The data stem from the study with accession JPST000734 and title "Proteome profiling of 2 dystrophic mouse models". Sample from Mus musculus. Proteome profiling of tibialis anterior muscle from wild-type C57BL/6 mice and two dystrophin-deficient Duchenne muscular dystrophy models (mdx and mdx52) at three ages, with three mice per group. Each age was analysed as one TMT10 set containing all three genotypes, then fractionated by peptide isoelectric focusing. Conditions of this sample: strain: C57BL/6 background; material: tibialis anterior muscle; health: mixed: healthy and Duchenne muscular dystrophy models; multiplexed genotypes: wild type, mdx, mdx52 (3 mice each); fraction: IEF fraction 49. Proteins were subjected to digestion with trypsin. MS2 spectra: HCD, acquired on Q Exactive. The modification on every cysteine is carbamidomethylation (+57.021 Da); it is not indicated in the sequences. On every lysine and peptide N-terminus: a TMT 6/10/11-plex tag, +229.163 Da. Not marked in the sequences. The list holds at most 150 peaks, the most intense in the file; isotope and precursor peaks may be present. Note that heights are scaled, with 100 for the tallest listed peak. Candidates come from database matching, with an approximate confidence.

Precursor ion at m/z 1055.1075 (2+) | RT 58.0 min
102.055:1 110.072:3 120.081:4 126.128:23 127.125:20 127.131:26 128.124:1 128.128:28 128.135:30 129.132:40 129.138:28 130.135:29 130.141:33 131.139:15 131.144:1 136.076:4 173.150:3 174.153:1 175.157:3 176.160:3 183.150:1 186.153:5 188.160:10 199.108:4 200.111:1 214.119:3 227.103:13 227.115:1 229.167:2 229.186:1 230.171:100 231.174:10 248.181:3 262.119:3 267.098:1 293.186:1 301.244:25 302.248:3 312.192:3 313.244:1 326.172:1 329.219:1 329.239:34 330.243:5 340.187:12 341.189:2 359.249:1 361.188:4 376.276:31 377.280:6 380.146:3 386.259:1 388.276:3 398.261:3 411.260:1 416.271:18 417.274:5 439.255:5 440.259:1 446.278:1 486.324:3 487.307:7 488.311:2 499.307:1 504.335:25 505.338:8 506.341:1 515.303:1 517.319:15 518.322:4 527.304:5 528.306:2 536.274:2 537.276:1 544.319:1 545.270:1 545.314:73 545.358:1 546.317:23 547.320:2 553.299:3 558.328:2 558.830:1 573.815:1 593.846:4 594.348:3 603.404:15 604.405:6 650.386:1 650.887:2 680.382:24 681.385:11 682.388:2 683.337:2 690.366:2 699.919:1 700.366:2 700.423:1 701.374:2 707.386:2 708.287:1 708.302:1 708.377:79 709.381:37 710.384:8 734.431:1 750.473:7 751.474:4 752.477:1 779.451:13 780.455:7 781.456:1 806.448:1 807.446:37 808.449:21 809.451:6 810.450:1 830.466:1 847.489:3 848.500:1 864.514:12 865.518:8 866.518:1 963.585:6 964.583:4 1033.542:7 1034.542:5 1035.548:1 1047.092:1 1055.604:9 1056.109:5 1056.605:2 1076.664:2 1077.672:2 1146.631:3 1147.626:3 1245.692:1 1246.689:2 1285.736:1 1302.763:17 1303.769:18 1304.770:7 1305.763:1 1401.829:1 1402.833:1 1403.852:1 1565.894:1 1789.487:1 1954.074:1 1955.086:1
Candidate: VSEYVPEIVNFVQK, almost certain
PTMs: only the fixed ones
Molecular formula: C93[13C]8H159N19[15N]2O27
Calculated monoisotopic mass: 2108.1923 Da
Mass error: +3.8 ppm
Matched intensity: 92%
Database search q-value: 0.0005
Organism: Mus musculus
Measured neutral mass: 2108.200 Da
Assignments: Imm-E 102.055, Imm-F 120.081, tag reporter 126.128, tag reporter 127.125, tag reporter 127.131, tag reporter 128.124, tag reporter 128.128, tag reporter 128.135, tag reporter 129.132, tag reporter 129.138, tag reporter 130.135, tag reporter 130.141, tag reporter 131.139, tag reporter 131.144, Imm-Y 136.076, internal-PE-CO 199.108, internal-PE-CO M+1 200.111, internal-VN 214.119, internal-PE 227.103, cleaved tag 230.171, cleaved tag M+1 231.174, internal-NF 262.119, a1 301.244, a1 M+1 302.248, internal-VPE 326.172, b1 329.239, b1 M+1 330.243, internal-PEI 340.187, internal-PEI M+1 341.189, y1-NH3 359.249, internal-VNF 361.188, y1 376.276, y1 M+1 377.280, internal-SEY 380.146, a2 388.276, b2-H2O 398.261, b2 416.271, b2 M+1 417.274, internal-VPEI 439.255, internal-VPEI M+1 440.259, y2-H2O 486.324, y2-NH3 487.307, y2-NH3 M+1 488.311, y2 504.335, y2 M+1 505.338, y2 M+2 506.341, a3 517.319, a3 M+1 518.322, b3-H2O 527.304, b3-H2O M+1 528.306, b3 545.314, b3 M+1 546.317, b3 M+2 547.320, internal-PEIVN 553.299, y3 603.404, y3 M+1 604.405, a4 680.382, a4 M+1 681.385, a4 M+2 682.388, b4-H2O 690.366, internal-PEIVNF 700.366, internal-PEIVNF M+1 701.374, b4 708.377, b4 M+1 709.381, b4 M+2 710.384, y4 750.473, y4 M+1 751.474, y4 M+2 752.477, a5 779.451, a5 M+1 780.455, a5 M+2 781.456, b5 807.446, b5 M+1 808.449, b5 M+2 809.451, b5 M+3 810.450, y5 864.514, y5 M+1 865.518, y5 M+2 866.518, y6 963.585, y6 M+1 964.583, b7 1033.542, b7 M+1 1034.542, b7 M+2 1035.548, y7 1076.664, y7 M+1 1077.672, b8 1146.631, b8 M+1 1147.626, b9 1245.692, y9-NH3 1285.736, y9 1302.763, y9 M+1 1303.769, y9 M+2 1304.770, y9 M+3 1305.763, y10 1401.829, y10 M+1 1402.833